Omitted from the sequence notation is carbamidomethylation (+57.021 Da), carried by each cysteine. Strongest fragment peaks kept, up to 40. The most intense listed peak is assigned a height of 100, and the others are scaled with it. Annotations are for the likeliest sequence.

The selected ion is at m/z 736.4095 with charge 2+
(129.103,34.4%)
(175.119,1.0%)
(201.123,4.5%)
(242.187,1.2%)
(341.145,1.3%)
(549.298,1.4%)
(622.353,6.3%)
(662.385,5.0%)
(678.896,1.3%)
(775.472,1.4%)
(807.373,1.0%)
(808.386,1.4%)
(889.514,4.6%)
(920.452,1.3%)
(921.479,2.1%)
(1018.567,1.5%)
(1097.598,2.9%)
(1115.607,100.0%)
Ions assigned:
| m/z | ion |
|---|---|
| 175.119 | y1 |
| 549.298 | y5 |
| 662.385 | y6 |
| 775.472 | y7 |
| 889.514 | y8 |
| 1018.567 | y9 |
| 1115.607 | y10 |
| 622.353 | y11^2+ |
| 678.896 | y12^2+ |
| 1097.598 | y10-18 |
| 201.123 | a2 |
| 242.187 | internal-LK |
| 341.145 | internal-PEN |
Candidate: DLKPENILLSSSR, probability 99%
Formula: C63H110N18O22; Theoretical neutral mass: 1470.8042 Da; Precursor error: +0.2 ppm; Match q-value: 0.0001; Protein match: non-specific serine/threonine protein kinase (LOC113505113, A0A7E5WRM7); Position in protein: 421-433; Organism: Trichoplusia ni; Residues the ladder does not order: L9-S12

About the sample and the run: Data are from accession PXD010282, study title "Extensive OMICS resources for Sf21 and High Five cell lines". The study's record names Spodoptera frugiperda and Trichoplusia ni. Sample details: strain: High Five; material: cells; extract: tryptic peptides, high pH reversed-phase prefractionated; method: MaxQuant Andromeda peak list, HCD FTMS. Protein digestion was performed with trypsin. Note that fragments of known charge are reported as if singly charged.